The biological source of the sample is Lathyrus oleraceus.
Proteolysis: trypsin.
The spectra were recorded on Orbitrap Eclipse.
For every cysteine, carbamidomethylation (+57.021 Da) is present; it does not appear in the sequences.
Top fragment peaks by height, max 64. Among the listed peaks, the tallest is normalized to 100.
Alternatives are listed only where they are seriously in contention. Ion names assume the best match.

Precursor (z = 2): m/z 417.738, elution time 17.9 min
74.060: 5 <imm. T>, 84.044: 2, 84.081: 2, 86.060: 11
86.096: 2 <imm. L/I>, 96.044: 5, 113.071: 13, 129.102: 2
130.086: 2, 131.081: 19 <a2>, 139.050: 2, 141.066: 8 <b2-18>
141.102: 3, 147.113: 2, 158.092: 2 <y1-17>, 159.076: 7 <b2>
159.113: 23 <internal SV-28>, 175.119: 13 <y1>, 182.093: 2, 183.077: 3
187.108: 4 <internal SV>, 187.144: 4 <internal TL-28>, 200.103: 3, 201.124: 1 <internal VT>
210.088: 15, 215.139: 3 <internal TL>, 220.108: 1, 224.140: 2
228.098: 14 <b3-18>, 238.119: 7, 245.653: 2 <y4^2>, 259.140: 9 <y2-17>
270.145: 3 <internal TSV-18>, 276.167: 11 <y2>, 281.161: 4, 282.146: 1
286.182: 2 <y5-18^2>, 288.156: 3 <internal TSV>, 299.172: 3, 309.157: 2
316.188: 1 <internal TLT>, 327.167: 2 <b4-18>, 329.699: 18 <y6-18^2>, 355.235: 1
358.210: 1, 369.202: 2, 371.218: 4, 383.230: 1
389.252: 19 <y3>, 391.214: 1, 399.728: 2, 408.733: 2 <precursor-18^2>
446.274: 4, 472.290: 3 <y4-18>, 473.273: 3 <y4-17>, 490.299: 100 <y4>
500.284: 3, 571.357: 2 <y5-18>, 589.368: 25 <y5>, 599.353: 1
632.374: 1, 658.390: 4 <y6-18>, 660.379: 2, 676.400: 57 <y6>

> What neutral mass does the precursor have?
833.461 Da = 2 × (m/z − 1.00728).

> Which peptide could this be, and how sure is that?
- GTSVTLTR 0.99

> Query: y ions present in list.
y1, y2, y3, y4, y5 and y6.